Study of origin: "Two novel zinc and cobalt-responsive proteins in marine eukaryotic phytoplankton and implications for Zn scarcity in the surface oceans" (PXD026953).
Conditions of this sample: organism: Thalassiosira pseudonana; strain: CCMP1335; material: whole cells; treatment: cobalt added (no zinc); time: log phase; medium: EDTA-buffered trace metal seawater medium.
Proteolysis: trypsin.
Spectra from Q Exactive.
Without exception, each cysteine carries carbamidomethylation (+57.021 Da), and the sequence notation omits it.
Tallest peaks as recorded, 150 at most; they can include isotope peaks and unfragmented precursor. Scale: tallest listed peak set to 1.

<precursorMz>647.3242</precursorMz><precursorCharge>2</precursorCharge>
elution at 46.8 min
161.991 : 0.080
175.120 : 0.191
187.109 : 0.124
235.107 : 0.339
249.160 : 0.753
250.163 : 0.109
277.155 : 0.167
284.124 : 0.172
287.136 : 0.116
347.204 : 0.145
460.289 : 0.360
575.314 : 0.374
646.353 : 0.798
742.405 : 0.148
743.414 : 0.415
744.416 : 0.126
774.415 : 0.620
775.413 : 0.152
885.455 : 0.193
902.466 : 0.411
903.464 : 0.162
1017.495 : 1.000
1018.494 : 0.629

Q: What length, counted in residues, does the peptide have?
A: The peptide is 11 residues long.

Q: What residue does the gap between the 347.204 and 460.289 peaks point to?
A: Taking the difference yields 113.085, in agreement with leucine or isoleucine (L/I), residue mass 113.084.

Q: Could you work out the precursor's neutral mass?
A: That works out to 1292.634 Da: (m/z − 1.00728) × 2.

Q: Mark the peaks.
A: 175.120 (y1), 249.160 (a2), 250.163 (a2 M+1), 277.155 (b2), 347.204 (y3), 460.289 (y4), 575.314 (y5), 774.415 (y7), 775.413 (y7 M+1), 885.455 (y8-NH3), 902.466 (y8), 903.464 (y8 M+1), 1017.495 (y9), 1018.494 (y9 M+1)

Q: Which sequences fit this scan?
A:
1) LYDQQADLTAR - secure, 99%